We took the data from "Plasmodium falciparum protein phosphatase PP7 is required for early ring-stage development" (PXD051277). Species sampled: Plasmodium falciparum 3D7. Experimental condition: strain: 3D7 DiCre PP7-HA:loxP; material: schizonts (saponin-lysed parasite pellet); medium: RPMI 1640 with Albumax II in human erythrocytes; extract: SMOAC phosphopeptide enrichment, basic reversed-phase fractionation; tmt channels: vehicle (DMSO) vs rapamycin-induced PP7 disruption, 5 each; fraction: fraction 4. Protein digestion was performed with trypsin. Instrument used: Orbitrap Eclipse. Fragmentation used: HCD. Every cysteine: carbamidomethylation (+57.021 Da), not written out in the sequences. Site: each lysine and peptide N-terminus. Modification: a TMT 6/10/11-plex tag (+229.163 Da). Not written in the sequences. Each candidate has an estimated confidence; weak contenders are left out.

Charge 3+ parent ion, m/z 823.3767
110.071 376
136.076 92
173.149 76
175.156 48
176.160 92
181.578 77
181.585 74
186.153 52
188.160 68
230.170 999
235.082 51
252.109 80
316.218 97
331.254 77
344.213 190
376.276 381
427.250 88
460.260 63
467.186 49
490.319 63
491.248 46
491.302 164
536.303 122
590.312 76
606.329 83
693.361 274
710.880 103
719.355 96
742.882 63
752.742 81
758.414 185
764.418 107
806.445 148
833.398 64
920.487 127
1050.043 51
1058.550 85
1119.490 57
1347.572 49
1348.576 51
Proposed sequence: NM[Oxidation]YENNGDNNHNISDDK
Confidence: near certain, 99%
Monoisotopic mass: 2467.1076 Da; Precursor error: +0.3 ppm; Matched intensity: 67%; Bond coverage: 8 of 16; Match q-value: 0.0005; Source protein: Probable ATP-dependent 6-phosphofructokinase (PF3D7_0915400, Q8I2Z8); Species: Plasmodium falciparum; Precursor neutral mass: 2467.108 Da; Order taken from the database: Y3-H11
Peak annotations: 110.071 (immonium H), 136.076 (immonium Y), 230.170 (cleaved tag), 316.218 (a1), 344.213 (b1), 376.276 (y1), 427.250 (b2-CH4SO), 491.248 (b2), 491.302 (y2), 590.312 (b3-CH4SO), 606.329 (y3), 693.361 (y4), 719.355 (b4-CH4SO), 806.445 (y5), 833.398 (b5-CH4SO), 920.487 (y6), 1119.490 (b8-CH4SO), 1347.572 (b10-CH4SO), 1348.576 (b10-CH4SO isotope)